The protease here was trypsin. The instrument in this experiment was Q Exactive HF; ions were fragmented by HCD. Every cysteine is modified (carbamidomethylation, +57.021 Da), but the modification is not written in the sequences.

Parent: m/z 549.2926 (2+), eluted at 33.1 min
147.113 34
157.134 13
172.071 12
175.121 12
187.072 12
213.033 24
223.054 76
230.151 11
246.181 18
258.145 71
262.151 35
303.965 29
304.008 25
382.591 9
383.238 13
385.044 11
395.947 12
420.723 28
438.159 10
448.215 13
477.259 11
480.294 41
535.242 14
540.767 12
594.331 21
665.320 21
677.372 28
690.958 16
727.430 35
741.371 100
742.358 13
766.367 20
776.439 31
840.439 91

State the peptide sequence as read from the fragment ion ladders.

The precursor appears at m/z 549.2926 with charge 2+; its neutral mass is 1096.571 Da.

We read the y series from the C-terminus, starting from water plus a proton (19.018):
y1 147.113: +128.095 = K
y2 246.181: +99.068 = V
y3 383.238: +137.057 = H
y4 480.294: +97.056 = P
y5 594.331: +114.037 = N
y6 741.371: +147.040 = M(+15.99)
y7 840.439: +99.068 = V
Spacing between the final y ion and MH+: 257.14 = a mass that would fit E + K, or R + T

That gives [gap 257.14]VM(ox)NPHVK; these steps do not settle the rest.

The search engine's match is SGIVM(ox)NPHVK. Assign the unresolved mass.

The gap of 257.14 is SGI, calculated 257.138.
Whole peptide: calculated 1096.570 Da, measured 1096.571.

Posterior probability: 0.99
Matched peaks: 147.11 is y1, 246.18 is y2, 383.24 is y3, 480.29 is y4, 594.33 is y5, 741.37 is y6, 840.44 is y7, 420.72 is y7^2+, 258.15 is b3, 677.37 is y6-CH4SO, 776.44 is y7-CH4SO, 230.15 is a3